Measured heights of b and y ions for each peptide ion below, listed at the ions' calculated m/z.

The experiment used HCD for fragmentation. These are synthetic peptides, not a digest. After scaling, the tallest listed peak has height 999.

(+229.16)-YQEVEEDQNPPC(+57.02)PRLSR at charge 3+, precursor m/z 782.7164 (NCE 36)
175.119	240	y1+
262.151	50	y2+
314.698	40	y5++
375.235	60	y3+
393.234	200	b1+
394.713	10	y6++
443.240	60	y7++
491.766	779	y8++
521.292	220	b2+
548.788	110	y9++
612.817	999	y10++
628.389	60	y5+
650.335	619	b3+
670.330	180	y11++
734.852	190	y12++
749.403	559	b4+
788.420	20	y6+
799.373	70	y13++
848.907	180	y14++
878.446	539	b5+
885.472	170	y7+
913.429	110	y15++
977.458	140	y16++
982.525	280	y8+
986.457	50	b14++
1007.488	290	b6+
1042.999	20	b15++
1086.515	200	b16++
1122.515	769	b7+
1224.627	70	y10+
1250.574	180	b8+
1364.617	290	b9+

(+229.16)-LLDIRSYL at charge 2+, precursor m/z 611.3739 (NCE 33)
132.102	10	y1+
295.165	30	y2+
343.254	70	b1+
420.779	90	b5++
456.338	30	b2+
464.295	40	b6++
538.298	60	y4+
545.827	40	b7++
571.365	999	b3+
651.382	889	y5+
684.449	20	b4+
766.409	20	y6+
879.493	40	y7+

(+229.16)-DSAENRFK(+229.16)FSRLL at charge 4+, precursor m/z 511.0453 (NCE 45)
132.102	170	y1+
245.186	110	y2+
345.197	769	b1+
401.287	70	y3+
432.229	999	b2+
432.610	20	y8+++
451.730	150	b6++
469.598	60	b8+++
470.624	230	y9+++
488.319	170	y4+
496.826	240	y6++
503.266	879	b3+
518.621	60	b9+++
525.264	20	b7++
547.631	160	b10+++
566.328	200	y12+++
570.361	280	y7++
632.309	579	b4+
635.388	240	y5+
746.352	90	b5+
820.943	30	b10++

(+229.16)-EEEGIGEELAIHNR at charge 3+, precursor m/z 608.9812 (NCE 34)
175.119	110	y1+
213.614	160	y3++
270.156	90	y4++
289.162	190	y2+
305.675	120	y5++
359.213	60	b1+
362.217	140	y6++
426.221	549	y3+
426.738	40	y7++
488.255	130	b2+
491.259	20	y8++
519.770	100	y9++
539.305	529	y4+
576.312	20	y10++
610.342	939	y5+
617.298	160	b3+
674.319	999	b4+
723.426	430	y6+
768.891	10	b12++
787.404	529	b5+
844.425	350	b6+
852.469	210	y7+
973.468	250	b7+
981.511	50	y8+
1038.533	170	y9+
1102.510	280	b8+
1215.594	20	b9+
1286.631	30	b10+

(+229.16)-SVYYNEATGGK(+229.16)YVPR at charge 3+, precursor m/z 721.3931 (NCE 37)
175.119	909	y1+
272.172	599	y2+
317.202	559	b1+
371.240	120	y3+
416.271	689	b2+
503.306	160	y7++
534.303	110	y4+
553.830	120	y8++
579.334	999	b3+
589.348	380	y9++
653.869	110	y10++
710.891	110	y11++
742.397	500	b4+
792.423	160	y12++
814.938	170	b11++
856.440	340	b5+
873.954	180	y13++
923.488	110	y14++
946.004	100	b13++
985.483	230	b6+
994.530	150	b14++
1106.652	240	y8+
1177.689	70	y9+

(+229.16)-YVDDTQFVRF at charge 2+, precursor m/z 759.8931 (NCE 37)
166.086	50	y1+
322.187	90	y2+
393.234	470	b1+
421.256	190	y3+
492.302	270	b2+
568.324	60	y4+
607.329	500	b3+
677.354	110	b9++
696.383	230	y5+
722.356	999	b4+
797.430	939	y6+
823.404	330	b5+
912.457	500	y7+
951.462	619	b6+
1027.484	150	y8+
1098.531	220	b7+
1126.553	200	y9+
1197.599	130	b8+

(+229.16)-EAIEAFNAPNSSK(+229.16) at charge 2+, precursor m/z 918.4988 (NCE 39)
359.213	869	b1+
376.276	280	y1+
430.250	999	b2+
463.308	220	y2+
543.334	509	b3+
550.340	190	y3+
664.383	70	y4+
672.377	829	b4+
743.414	529	b5+
761.435	509	y5+
832.473	140	y6+
890.482	210	b6+
946.516	60	y7+
1004.525	240	b7+
1075.562	60	b8+
1093.584	40	y8+
1164.621	20	y9+
1293.664	20	y10+

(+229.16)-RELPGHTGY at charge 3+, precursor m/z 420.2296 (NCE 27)
182.081	270	y1+
239.103	220	y2+
258.161	70	b2++
314.703	40	b3++
340.150	120	y3+
391.740	350	b5++
460.269	999	b6++
510.793	120	b7++
539.304	240	b8++
631.283	60	y6+
782.472	70	b5+

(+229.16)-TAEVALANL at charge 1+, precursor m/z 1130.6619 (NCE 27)
331.218	70	b1+
402.255	100	b2+
531.298	370	b3+
630.366	589	b4+
701.403	869	b5+
814.487	999	b6+
885.524	899	b7+
999.567	380	b8+

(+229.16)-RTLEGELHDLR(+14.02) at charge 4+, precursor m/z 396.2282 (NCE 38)
189.135	330	y1+
193.639	30	b1++
244.163	50	b2++
277.656	370	y4++
300.705	40	b3++
302.219	959	y2+
334.198	30	y5++
365.226	180	b4++
386.271	20	b1+
393.737	320	b5++
417.246	619	y3+
427.230	50	y7++
427.565	20	b9+++
458.258	999	b6++
514.801	120	b7++
554.305	170	y4+
667.389	30	y5+
786.467	70	b5+
915.510	150	b6+

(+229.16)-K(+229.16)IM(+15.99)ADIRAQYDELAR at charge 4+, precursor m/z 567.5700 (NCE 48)
175.119	999	y1+
246.156	130	y2+
294.218	260	b1++
350.760	170	b2++
359.240	310	y3+
424.277	30	b3++
459.796	20	b4++
488.283	559	y4+
517.309	110	b5++
561.289	40	y9++
587.428	50	b1+
603.310	160	y5+
617.831	609	y10++
766.373	150	y6+
894.432	70	y7+
965.469	220	y8+

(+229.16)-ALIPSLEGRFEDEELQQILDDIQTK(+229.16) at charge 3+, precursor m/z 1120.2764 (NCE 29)
301.207	219	b1+
376.276	177	y1+
414.291	531	b2+
477.323	208	y2+
527.375	999	b3+
583.858	31	b9++
605.382	239	y3+
657.393	10	b10++
711.460	21	b5+
718.466	458	y4+
721.914	94	b11++
779.427	593	b12++
824.544	31	b6+
833.493	427	y5+
843.949	104	b13++
908.470	166	b14++
948.520	250	y6+
953.587	146	b7+
965.012	104	b15++
1029.041	198	b16++
1061.604	364	y7+
1093.071	312	b17++
1149.613	270	b18++
1174.688	135	y8+
1203.621	219	y18++
1206.155	135	b19++
1263.668	302	b20++
1268.142	21	y19++
1302.747	83	y9+
1321.182	385	b21++
1324.684	21	y20++
1368.200	31	y21++
1377.724	73	b22++
1416.727	770	y22++
1430.805	62	y10+
1441.753	62	b23++
1473.269	125	y23++
1492.277	31	b24++
1529.811	114	y24++
1543.889	52	y11+
1557.847	31	b12+
1672.932	31	y12+
1801.974	177	y13+
1815.933	10	b14+
1917.001	31	y14+

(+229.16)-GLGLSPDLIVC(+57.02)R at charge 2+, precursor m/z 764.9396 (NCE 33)
175.119	350	y1+
287.192	250	b1+
335.150	87	y2+
400.276	250	b2+
434.218	87	y3+
457.297	300	b3+
570.381	575	b4+
657.413	375	b5+
660.386	887	y5+
869.493	999	b7+
872.466	312	y7+
959.498	350	y8+
982.577	462	b8+
1072.582	75	y9+
1095.661	275	b9+
1129.603	362	y10+
1194.729	150	b10+

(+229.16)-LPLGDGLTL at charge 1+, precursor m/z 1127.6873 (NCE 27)
343.254	430	b1+
440.307	30	b2+
518.282	10	y5+
553.391	150	b3+
575.304	70	y6+
610.413	140	b4+
688.388	10	y7+
725.440	999	b5+
782.461	60	b6+
785.440	699	y8+
895.545	120	b7+
996.593	110	b8+